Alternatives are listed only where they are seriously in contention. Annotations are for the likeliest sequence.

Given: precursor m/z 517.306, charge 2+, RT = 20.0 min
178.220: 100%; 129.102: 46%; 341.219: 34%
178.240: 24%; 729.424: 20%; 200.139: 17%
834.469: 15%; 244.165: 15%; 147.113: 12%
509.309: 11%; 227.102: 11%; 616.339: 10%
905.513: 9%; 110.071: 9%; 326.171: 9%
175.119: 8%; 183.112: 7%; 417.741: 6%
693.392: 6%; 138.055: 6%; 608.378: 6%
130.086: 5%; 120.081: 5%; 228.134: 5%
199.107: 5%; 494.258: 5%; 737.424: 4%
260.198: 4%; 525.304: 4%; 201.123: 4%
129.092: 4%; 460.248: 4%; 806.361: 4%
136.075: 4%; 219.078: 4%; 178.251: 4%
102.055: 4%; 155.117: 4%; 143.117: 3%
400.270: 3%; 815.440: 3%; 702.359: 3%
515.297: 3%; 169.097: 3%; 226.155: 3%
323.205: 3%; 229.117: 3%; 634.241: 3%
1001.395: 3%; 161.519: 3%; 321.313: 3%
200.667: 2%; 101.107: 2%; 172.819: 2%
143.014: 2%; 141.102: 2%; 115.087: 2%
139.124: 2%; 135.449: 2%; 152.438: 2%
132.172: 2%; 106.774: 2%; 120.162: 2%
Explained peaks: a1 (101.11); imm(E) (102.06); y1-18 (129.10); y1-17 (130.09); y1 (147.11); b2-17 (183.11); b2 (200.14); y2-18 (226.16); y2 (244.17); PEV internal (326.17); y3 (341.22); y8^2 (417.74); PEVPA internal (494.26); y5 (509.31); b5 (525.30); y6 (608.38); b7 (693.39); y7 (737.42); y8 (834.47); y9 (905.51)
Interpretation: KAPEVPAPPK
How sure: 99%
Modified residues: none
Theoretical neutral mass: 1032.5968 Da
Cleavages seen: 8 of 9

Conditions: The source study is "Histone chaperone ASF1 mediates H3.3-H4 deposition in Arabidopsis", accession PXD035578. organism=Arabidopsis thaliana. Experimental condition: strain: Col-0; method: IP-MS, 140 min gradient, Orbitrap. The protease here was trypsin. Fragmented using HCD.